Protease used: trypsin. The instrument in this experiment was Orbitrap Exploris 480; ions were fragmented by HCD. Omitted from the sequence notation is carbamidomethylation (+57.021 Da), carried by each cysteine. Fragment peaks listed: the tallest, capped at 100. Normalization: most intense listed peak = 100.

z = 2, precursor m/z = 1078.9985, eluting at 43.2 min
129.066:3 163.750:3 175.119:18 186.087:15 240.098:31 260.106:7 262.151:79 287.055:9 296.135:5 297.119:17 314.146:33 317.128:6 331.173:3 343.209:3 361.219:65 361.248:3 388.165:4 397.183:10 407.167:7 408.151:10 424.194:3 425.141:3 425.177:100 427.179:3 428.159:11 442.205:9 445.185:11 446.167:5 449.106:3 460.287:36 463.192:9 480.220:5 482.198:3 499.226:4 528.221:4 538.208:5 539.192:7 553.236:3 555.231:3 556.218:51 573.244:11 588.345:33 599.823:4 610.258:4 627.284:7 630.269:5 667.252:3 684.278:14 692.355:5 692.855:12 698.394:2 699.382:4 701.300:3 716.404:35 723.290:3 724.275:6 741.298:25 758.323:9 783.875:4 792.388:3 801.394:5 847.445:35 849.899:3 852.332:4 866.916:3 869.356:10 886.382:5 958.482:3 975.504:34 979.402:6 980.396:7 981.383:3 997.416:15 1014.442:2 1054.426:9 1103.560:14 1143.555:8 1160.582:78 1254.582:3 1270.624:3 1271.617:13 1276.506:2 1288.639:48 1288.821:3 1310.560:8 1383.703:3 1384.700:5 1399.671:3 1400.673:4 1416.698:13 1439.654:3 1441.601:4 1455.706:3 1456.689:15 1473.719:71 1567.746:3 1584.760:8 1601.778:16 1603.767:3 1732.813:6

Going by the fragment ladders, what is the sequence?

Charge 2+ and m/z 1078.9985 put the neutral mass of the precursor at 2155.982 Da.

y series (read from the C-terminus; start 19.018, water plus a proton):
y1 175.119: +156.101 = R
y2 262.151: +87.032 = S
y3 361.219: +99.068 = V
y4 460.287: +99.068 = V
y5 588.345: +128.058 = Q
y6 716.404: +128.059 = Q
y7 847.445: +131.041 = M
y8 975.504: +128.059 = Q
y9 1103.560: +128.056 = Q
y10 1160.582: +57.022 = G
y11 1288.639: +128.057 = Q
y12 1416.698: +128.059 = Q
y13 1473.719: +57.021 = G
y14 1601.778: +128.059 = Q
y15 1732.813: +131.035 = M
Subtracting the last y ion from MH+: 424.18 = residues left unassigned

b ions in order from the N-terminus, measured from a proton (1.007):
b? 240.098: +239.091 = residues left unassigned
b? 297.119: +57.021 = G
b? 425.177: +128.058 = Q
b? 556.218: +131.041 = M
b? 684.278: +128.060 = Q
b? 741.298: +57.020 = G
b? 869.356: +128.058 = Q
b? 997.416: +128.060 = Q
b? 1054.426: +57.010 = G
b? 1310.560: +256.134 = a mass that would fit K + Q, or Q + Q
b? 1441.601: +131.041 = M

That gives [239.091]GQMQGQQGQQMQQVVSR; these steps do not settle the rest.

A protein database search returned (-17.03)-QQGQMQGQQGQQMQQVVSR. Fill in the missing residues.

The gap of 239.091 is (-17.03)-QQ, calculated 239.091.
Its calculated mass is 2155.985 Da, and the precursor gives 2155.982.

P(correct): 99%
What each peak is:
- y1, 175.119
- y2, 262.151
- y3, 361.219
- y4, 460.287
- y5, 588.345
- y6, 716.404
- y7, 847.445
- y8, 975.504
- y9, 1103.560
- y10, 1160.582
- y11, 1288.639
- y12, 1416.698
- y13, 1473.719
- y14, 1601.778
- y14²⁺, 801.394
- y15, 1732.813
- y15²⁺, 866.916
- b2, 240.098
- b3, 297.119
- b4, 425.177
- b5, 556.218
- b6, 684.278
- b7, 741.298
- b8, 869.356
- b9, 997.416
- b10, 1054.426
- b12, 1310.560
- b13, 1441.601
- y3-H2O, 343.209
- y6-H2O, 698.394
- y6-NH3, 699.382
- y8-NH3, 958.482
- y10-NH3, 1143.555
- y11-H2O, 1270.624
- y11-NH3, 1271.617
- y12-NH3, 1399.671
- y13-H2O, 1455.706
- y13-NH3, 1456.689
- y14-NH3, 1584.760
- y14-H2O²⁺, 792.388
- b4-H2O, 407.167
- b4-NH3, 408.151
- b5-H2O, 538.208
- b5-NH3, 539.192
- b6-NH3, 667.252
- b7-H2O, 723.290
- b7-NH3, 724.275
- b8-NH3, 852.332
- b9-H2O, 979.402
- b9-NH3, 980.396
- a4, 397.183
- a5, 528.221
- internal-QG, 186.087
- internal-QM, 260.106
- internal-QGQ, 314.146
- internal-GQM, 317.128
- internal-QMQ, 388.165
- internal-QGQQ, 442.205
- internal-QGQM, 445.185
- y12-NH3 iso1, 1400.673